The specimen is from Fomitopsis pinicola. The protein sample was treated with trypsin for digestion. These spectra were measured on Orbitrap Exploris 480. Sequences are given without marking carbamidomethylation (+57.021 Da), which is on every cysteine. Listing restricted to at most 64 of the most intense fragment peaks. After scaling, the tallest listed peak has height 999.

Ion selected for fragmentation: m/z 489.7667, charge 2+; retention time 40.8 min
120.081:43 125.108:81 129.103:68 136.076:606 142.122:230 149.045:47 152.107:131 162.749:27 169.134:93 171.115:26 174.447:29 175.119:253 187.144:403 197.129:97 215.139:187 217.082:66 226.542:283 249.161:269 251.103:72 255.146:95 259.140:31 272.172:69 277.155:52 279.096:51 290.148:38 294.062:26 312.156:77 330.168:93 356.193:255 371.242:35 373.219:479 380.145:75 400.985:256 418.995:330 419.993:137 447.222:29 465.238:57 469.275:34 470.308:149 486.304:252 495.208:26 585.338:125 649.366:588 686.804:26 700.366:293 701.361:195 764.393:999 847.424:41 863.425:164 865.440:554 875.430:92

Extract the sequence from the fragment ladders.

Precursor record: m/z 489.7667 | charge 2+ | neutral mass 977.519 Da.

With water plus a proton (19.018) as the starting point, the y ladder from the C-terminus reads:
y1 175.119: +156.101 = R
y3 373.219: +198.100 = possibly P + T (order not shown)
y4 486.304: +113.085 = L/I
y5 649.366: +163.062 = Y
y6 764.393: +115.027 = D
y7 865.440: +101.047 = T
The last y ion falls 113.09 short of MH+, which corresponds to L/I

b ladder, read from the N-terminal end, beginning with a proton (1.007):
b2 215.139: +214.132 = possibly L/I + T (order not shown)
b3 330.168: +115.029 = D

Together the steps give LTDYL(198.100 Da)R, with each open stretch written as its mass. Each L may be isoleucine.

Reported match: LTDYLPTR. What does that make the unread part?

- PT: calculated 198.100, observed 198.100
The whole peptide comes to 977.518 Da, against 977.519 measured.

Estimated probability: 99%
Matched peaks: 136.076 = imm Y, 175.119 = y1, 187.144 = a2, 197.129 = b2-18, 215.139 = b2, 217.082 = int(TD), 251.103 = int(DY-28), 259.140 = y2-17, 279.096 = int(DY), 312.156 = b3-18, 330.168 = b3, 356.193 = y3-17, 373.219 = y3, 380.145 = int(TDY), 469.275 = y4-17, 486.304 = y4, 649.366 = y5, 764.393 = y6, 847.424 = y7-18, 865.440 = y7
Likely also present: LYDDVVPR (2+, m/z 488.76): 272.172 = y2, 277.155 = b2, 371.242 = y3, 470.308 = y4, 585.338 = y5, 700.366 = y6, 863.425 = y7